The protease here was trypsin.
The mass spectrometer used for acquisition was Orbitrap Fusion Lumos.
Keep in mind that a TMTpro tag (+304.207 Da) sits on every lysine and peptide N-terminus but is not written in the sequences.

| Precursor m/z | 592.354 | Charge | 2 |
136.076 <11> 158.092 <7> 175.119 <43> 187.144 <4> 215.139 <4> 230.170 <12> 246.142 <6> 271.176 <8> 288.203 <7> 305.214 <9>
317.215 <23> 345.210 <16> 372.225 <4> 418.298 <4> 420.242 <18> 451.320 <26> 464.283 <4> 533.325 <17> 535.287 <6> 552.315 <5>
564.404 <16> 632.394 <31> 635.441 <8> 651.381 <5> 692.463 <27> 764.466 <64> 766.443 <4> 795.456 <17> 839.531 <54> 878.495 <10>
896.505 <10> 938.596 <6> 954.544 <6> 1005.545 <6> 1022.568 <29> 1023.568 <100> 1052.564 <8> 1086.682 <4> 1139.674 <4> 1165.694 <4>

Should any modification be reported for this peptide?
No, none to report.

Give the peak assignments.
{"175.119": "y1", "288.203": "y2", "552.315": "y4", "651.381": "y5", "764.466": "y6", "420.242": "b1", "533.325": "b2", "632.394": "b3", "795.456": "b4", "896.505": "b5", "158.092": "y1-NH3", "271.176": "y2-NH3", "372.225": "y3-NH3", "535.287": "y4-NH3", "878.495": "b5-H2O", "187.144": "int TL-CO", "215.139": "int TL", "136.076": "Imm-Y", "305.214": "cleaved tag"}

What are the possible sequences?
DLVYTLR 0.99

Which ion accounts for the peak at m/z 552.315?
m/z 552.315 is identified as y4, representing the last 4 residues (YTLR), charge 1+.